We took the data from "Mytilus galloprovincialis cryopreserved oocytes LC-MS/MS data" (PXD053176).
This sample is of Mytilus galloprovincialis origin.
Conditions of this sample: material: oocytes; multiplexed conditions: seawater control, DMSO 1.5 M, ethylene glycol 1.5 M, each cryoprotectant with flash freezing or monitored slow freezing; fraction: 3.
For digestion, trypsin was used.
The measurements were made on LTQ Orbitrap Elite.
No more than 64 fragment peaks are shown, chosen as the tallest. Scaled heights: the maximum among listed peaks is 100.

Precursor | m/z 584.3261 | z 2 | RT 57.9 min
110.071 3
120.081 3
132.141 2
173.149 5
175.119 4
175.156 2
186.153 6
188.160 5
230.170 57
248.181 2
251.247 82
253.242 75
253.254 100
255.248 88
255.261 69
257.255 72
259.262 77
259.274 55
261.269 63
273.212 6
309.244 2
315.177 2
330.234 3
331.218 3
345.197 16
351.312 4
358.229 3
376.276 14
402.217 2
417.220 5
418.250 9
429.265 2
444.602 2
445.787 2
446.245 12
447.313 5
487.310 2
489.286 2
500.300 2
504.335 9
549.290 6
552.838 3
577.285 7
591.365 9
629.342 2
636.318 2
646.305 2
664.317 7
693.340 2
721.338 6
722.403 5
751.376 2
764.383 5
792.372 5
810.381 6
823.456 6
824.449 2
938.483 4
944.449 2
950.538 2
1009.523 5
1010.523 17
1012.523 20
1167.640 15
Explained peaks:
- 376.276: y1
- 447.313: y2
- 504.335: y3
- 591.365: y4
- 722.403: y5
- 823.456: y6
- 345.197: b1
- 446.245: b2
- 577.285: b3
- 664.317: b4
- 721.338: b5
- 792.372: b6
- 487.310: y3-NH3
- 646.305: b4-H2O
- 418.250: a2
- 549.290: a3
- 636.318: a4
- 693.340: a5
- 764.383: a6
- 1167.640: p
- 230.170: intact tag
Possible identities:
#1 (tmt)-DTMSGAK(tmt) 90%
Monoisotopic mass: 1166.6371 Da
Precursor error: +0.5 ppm
Intensity explained: 20%
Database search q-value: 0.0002
Measured neutral mass: 1166.638 Da
Residues the ladder does not order: none